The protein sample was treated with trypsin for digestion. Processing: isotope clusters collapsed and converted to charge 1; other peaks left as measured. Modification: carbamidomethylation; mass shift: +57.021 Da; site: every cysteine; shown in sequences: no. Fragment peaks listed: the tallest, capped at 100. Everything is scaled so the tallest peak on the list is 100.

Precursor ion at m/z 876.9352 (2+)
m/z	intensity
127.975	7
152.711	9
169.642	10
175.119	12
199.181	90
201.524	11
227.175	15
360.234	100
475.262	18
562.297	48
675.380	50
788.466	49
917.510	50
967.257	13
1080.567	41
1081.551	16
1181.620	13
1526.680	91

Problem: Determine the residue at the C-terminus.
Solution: Arginine, symbol R.

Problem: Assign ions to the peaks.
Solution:
| m/z | ion |
|---|---|
| 175.119 | y1 +R |
| 360.234 | y3 +GK |
| 475.262 | y4 +N[Deamidated] |
| 562.297 | y5 +S |
| 675.380 | y6 +I |
| 788.466 | y7 +I |
| 917.510 | y8 +E |
| 1080.567 | y9 +Y |
| 1181.620 | y10 +T |
| 1526.680 | y13 +DDD |
| 227.175 | b2 +II |
| 199.181 | a2 |

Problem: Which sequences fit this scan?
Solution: IIDDDTYEIISN[Deamidated]GKR - 95%